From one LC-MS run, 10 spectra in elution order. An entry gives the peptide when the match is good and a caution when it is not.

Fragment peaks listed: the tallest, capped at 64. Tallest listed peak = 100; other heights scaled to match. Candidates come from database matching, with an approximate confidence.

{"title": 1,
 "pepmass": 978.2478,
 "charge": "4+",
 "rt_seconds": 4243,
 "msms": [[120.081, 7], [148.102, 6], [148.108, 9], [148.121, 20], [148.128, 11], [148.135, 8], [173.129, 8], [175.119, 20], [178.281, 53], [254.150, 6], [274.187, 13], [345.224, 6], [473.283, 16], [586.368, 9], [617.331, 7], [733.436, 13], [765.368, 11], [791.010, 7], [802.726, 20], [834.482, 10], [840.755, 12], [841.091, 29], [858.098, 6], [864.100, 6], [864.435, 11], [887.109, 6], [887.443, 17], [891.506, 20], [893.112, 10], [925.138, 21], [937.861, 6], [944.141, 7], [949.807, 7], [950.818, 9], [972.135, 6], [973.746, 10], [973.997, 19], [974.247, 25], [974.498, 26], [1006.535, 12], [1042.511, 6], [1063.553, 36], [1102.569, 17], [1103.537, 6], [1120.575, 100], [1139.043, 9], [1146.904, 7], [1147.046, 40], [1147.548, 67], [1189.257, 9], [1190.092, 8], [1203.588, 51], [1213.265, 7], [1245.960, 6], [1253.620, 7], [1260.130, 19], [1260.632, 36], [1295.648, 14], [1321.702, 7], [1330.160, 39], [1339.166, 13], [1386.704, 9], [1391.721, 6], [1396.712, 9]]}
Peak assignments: nothing assigned
Rank 1: no peptide assigned

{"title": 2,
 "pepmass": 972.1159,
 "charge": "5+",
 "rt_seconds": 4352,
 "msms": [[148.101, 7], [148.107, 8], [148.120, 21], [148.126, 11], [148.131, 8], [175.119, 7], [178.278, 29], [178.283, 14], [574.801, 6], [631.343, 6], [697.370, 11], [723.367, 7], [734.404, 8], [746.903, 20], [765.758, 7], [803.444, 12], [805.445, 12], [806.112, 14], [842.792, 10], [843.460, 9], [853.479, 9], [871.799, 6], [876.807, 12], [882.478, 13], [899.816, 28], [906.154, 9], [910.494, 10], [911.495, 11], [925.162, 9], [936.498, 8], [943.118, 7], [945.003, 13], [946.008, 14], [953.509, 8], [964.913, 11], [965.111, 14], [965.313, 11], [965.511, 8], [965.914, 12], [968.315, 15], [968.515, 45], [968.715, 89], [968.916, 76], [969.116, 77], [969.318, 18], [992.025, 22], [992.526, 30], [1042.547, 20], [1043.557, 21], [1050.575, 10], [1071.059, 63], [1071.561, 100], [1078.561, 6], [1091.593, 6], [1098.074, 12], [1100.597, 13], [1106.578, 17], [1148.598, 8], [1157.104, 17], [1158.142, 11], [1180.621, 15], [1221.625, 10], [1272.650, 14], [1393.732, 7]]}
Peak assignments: nothing assigned
Rank 1: not identified

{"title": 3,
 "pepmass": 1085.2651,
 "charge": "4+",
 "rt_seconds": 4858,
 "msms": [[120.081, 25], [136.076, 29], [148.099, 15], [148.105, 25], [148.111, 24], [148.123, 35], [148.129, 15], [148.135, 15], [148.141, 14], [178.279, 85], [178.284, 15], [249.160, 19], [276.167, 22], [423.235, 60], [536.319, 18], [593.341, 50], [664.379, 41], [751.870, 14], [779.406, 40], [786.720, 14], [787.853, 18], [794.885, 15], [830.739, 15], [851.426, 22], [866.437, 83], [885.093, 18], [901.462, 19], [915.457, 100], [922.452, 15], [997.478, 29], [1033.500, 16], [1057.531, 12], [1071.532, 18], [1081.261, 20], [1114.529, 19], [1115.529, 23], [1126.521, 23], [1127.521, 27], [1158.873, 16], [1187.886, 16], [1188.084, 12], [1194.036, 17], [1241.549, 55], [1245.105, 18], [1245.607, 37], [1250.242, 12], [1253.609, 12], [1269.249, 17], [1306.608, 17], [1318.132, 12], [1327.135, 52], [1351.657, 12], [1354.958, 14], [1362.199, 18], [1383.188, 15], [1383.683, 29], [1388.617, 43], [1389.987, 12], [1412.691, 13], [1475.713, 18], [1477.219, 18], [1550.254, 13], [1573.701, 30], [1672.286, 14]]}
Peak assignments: y2+ +TR 276.167 | y3+ +F 423.235 | y4+ +L 536.319 | y5+ +G 593.341 | y6+ +A 664.379 | y7+ +D 779.406 | y8+ +S 866.437 | y9+ +M 997.478 | y10+ +E 1126.521 | y11+ +D 1241.549 | y12+ +F 1388.617 | y14+ +GQ 1573.701 | b14++ 794.885 | b15++ +I 851.426 | b16++ +Q 915.457 | b21++ 1188.084 | b22++ +N 1245.105 | b24++ +YL 1383.188 | b24+++ 922.452 | b26++ +GQ 1475.713 | b36+++ 1354.958 | b23-NH3++ 1318.132 | a2+ 249.160 | immonium F 120.081 | immonium Y 136.076 | y10+ 13C 1127.521 | b22++ 13C 1245.607 | b24++ 13C 1383.683
Rank 1: YLTAPEHKEDVAFSIQPDVSFNYLGQFDEMSDAGLFTR - good

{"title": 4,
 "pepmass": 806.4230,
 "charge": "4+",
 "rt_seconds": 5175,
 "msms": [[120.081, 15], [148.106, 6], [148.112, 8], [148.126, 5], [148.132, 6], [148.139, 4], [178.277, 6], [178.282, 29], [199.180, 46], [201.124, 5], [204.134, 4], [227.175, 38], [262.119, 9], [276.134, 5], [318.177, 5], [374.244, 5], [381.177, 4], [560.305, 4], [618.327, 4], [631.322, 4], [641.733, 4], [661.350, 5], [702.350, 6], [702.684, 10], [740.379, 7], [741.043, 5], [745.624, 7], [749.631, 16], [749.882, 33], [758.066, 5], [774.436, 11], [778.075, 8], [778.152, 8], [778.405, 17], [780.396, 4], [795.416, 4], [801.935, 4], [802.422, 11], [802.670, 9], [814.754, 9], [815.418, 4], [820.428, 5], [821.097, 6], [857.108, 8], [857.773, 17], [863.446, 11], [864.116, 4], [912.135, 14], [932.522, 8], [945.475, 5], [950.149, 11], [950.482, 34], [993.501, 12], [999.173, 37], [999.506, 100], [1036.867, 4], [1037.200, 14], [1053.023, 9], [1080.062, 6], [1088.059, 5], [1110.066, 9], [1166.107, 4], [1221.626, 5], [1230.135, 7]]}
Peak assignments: nothing assigned
Rank 1: unassigned

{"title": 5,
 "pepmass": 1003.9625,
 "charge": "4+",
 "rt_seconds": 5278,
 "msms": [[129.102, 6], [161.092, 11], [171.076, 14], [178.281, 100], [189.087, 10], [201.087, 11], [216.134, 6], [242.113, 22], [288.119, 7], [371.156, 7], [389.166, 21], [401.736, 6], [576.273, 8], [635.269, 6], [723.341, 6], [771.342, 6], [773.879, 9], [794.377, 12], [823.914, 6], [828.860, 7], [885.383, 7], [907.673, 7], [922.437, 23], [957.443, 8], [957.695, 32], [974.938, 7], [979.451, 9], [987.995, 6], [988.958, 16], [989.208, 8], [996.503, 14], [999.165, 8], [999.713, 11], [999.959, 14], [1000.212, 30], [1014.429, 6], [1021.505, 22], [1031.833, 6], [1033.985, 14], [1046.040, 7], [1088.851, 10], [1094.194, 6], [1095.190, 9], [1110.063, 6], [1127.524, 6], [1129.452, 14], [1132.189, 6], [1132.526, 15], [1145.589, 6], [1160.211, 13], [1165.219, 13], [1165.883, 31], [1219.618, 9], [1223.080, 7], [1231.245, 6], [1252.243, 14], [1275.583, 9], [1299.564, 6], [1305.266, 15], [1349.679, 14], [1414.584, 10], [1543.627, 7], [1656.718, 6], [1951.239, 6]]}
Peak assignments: y6+ 771.342 | y7+ +N 885.383 | y8+ +E 1014.429 | y9+ +D 1129.452 | y11+ +GL 1299.564 | y12+ +D 1414.584 | y13+ +E 1543.627 | y14+ +I 1656.718 | y14++ 828.860 | y18++ 1033.985 | y21++ +SKY 1223.080 | y27+++ 1088.851 | y32+++ 1275.583 | b2+ +TS 189.087 | b4+ +AE 389.166 | b6+ +M[Oxidation]V 635.269 | y1-H2O+ 129.102 | b2-H2O+ 171.076 | b3-H2O+ 242.113 | b4-H2O+ 371.156 | a2+ 161.092 | precursor-NH3++++ 999.713 | int(SAE) 288.119 | precursor-NH3++++ 13C 999.959 | precursor-NH3++++ 13C2 1000.212
Rank 1: TSAEM[Oxidation]VNWYEELVSKYPIISIEDGLDENDWEGHK - good

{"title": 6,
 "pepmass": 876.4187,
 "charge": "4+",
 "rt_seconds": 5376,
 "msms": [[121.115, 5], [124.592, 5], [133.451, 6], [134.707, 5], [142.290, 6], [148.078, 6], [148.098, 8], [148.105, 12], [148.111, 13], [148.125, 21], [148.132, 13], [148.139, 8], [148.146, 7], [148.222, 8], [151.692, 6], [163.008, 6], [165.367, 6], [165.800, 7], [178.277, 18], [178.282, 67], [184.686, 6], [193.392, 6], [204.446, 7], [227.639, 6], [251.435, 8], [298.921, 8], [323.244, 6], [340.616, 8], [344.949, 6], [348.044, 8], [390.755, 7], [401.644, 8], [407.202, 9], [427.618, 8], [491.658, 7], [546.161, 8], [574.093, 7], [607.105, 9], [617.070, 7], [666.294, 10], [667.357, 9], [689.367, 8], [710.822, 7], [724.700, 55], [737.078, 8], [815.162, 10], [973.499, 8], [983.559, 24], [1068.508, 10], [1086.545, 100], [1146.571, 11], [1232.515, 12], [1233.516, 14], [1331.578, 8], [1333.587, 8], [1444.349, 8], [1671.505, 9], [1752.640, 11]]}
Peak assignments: y9+ 1146.571 | y16++ 973.499 | y18++ +PE 1086.545 | y18+++ 724.700 | y28+++ 1068.508 | b12+ 1232.515 | b13+ +V 1331.578 | b12+ 13C 1233.516
Rank 1: DAINM[Oxidation]VEAGADEVPEEIMLEAIMFGHEEIKR - tentative

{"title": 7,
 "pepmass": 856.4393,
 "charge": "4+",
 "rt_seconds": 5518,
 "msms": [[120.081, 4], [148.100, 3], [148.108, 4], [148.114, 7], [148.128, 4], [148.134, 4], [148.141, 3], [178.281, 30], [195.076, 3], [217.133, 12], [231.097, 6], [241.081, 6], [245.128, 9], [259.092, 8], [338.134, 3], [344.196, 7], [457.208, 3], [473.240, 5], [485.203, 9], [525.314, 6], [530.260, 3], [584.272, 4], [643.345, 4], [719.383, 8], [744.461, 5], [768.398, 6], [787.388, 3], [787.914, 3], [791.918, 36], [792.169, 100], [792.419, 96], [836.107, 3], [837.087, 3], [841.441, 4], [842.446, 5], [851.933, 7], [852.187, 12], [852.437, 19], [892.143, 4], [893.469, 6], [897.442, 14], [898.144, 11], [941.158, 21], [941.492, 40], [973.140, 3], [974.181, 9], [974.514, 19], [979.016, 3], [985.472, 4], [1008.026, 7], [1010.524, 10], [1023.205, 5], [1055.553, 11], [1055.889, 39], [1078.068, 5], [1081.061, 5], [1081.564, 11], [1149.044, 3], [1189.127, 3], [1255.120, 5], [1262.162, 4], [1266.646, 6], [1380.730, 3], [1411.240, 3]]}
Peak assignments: y5+ 525.314 | y7+ +QD 768.398 | y8+ +E 897.442 | y9+ +L 1010.524 | y10+ +A 1081.564 | y12+ +GQ 1266.646 | y19++ 979.016 | y21++ +FG 1081.061 | y23+++ +TI 792.419 | y24+++ +F 841.441 | y26+++ +GI 898.144 | y27++ +E 1411.240 | y27+++ 941.158 | y28+++ +V 974.181 | y29+++ +F 1023.205 | y30+++ +P 1055.553 | y30++++ 791.918 | b2+ +EE 259.092 | b2-H2O+ 241.081 | b3-H2O+ 338.134 | b4-H2O+ 485.203 | b5-H2O+ 584.272 | a2+ 231.097 | precursor-H2O++++ 851.933 | precursor-NH3++++ 852.187 | int(PF-CO) 217.133 | int(PF) 245.128 | int(PFV) 344.196 | int(EPFV) 473.240 | int(PFVEG) 530.260 | int(PFVEGI) 643.345 | immonium F 120.081 | y30++++ 13C 792.169 | precursor-NH3++++ 13C 852.437 | y27+++ 13C 941.492 | y28+++ 13C 974.514 | y30+++ 13C 1055.889
Rank 1: EEPFVEGIFTIFGHGNVLGIGQALEQDAGHLK - good

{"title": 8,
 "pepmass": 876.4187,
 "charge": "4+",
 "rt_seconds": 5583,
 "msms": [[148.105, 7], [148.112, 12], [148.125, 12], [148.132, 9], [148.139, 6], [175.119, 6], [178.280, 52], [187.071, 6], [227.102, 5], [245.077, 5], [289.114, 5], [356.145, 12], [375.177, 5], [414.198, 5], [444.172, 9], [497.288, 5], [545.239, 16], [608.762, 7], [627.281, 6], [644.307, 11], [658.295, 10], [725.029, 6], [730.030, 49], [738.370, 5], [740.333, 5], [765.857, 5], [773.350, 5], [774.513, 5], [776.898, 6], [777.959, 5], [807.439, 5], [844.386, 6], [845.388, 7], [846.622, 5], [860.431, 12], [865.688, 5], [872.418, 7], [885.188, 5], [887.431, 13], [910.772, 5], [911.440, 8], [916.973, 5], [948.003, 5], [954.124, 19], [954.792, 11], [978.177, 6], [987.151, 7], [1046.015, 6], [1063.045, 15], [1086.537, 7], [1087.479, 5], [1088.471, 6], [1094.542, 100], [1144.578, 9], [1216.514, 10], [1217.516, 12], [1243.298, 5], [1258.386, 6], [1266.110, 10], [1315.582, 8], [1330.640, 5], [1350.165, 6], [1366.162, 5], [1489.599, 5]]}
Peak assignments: y1+ +R 175.119 | y12++ 738.370 | y14++ +ML 860.431 | y15++ +I 916.973 | y17++ +EE 1046.015 | y18++ +P 1094.542 | y18+++ 730.030 | y21++ +DEV 1266.110 | y24+++ +AGA 910.772 | b2+ +DA 187.071 | b4+ +IN 414.198 | b5+ +M 545.239 | b6+ +V 644.307 | b7+ +E 773.350 | b8+ +A 844.386 | b11+ +GAD 1087.479 | b12+ +E 1216.514 | b13+ +V 1315.582 | b6-NH3+ 627.281 | int(PE) 227.102 | int(DE) 245.077 | int(PEE) 356.145 | b8+ 13C 845.388 | b12+ 13C 1217.516
Rank 1: DAINMVEAGADEVPEEIMLEAIM[Oxidation]FGHEEIKR - good

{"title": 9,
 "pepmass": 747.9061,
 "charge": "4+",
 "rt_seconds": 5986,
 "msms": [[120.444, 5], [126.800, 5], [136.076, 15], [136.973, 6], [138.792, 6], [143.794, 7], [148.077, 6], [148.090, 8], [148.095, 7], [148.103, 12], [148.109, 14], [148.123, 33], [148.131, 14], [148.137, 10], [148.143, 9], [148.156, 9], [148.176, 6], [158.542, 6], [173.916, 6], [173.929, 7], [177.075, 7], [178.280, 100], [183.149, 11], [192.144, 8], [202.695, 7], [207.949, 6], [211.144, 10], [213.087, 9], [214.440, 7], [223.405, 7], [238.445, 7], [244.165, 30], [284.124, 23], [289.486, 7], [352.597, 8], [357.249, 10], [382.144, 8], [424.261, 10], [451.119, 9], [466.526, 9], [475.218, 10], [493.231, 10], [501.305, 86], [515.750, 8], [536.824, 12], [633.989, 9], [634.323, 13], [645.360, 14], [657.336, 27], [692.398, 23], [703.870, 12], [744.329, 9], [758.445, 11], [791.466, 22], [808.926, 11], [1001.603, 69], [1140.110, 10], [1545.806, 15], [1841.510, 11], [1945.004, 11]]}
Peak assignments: y2+ +PK 244.165 | y3+ +I 357.249 | y6+ +YTA 692.398 | y7+ +V 791.466 | y9+ +PL 1001.603 | y9++ 501.305 | y10++ +A 536.824 | b4+ 493.231 | b2-H2O+ 213.087 | b4-H2O+ 475.218 | b21-H2O++ 1140.110 | int(PLVYTA) 645.360 | immonium Y 136.076
Rank 1: ETYVFELDLHALLAAETAPLVYTAIPK - good

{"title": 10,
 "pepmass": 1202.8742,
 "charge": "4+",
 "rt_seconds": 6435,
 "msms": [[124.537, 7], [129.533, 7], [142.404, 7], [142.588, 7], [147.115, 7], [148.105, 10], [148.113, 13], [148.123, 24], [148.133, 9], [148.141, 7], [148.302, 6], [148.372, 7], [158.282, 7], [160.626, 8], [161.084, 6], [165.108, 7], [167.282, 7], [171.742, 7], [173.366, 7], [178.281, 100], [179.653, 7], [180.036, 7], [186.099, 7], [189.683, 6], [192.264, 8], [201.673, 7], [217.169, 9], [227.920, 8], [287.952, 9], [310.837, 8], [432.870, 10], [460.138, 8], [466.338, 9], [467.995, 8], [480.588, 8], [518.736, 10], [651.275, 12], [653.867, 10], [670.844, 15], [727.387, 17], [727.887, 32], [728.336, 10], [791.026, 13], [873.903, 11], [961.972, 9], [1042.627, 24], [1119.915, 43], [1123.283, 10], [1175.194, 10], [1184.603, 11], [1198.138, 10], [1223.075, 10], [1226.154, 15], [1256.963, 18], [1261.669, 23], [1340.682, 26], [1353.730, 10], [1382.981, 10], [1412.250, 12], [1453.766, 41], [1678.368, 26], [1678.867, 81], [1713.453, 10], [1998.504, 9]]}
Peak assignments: nothing assigned
Rank 1: not identified

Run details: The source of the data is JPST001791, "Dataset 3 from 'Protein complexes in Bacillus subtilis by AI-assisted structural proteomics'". Sample from Bacillus subtilis subsp. subtilis str. 168. In-cell crosslinking mass spectrometry with the cleavable crosslinker DSSO was used to map protein-protein interactions in Bacillus subtilis. For this dataset the soluble proteome of crosslinked cells was separated by protein size exclusion chromatography into pools, each digested, with crosslinked peptides enriched and fractionated by cation exchange and peptide size exclusion chromatography before LC-MS; results were used to validate AlphaFold-Multimer models. Sample conditions: strain: 168; material: cells, soluble proteome; treatment: in-cell crosslinking with DSSO; extract: crosslinked peptides enriched by cation exchange and size exclusion chromatography. For digestion, trypsin was used. What were the spectra measured on? Orbitrap Fusion Lumos.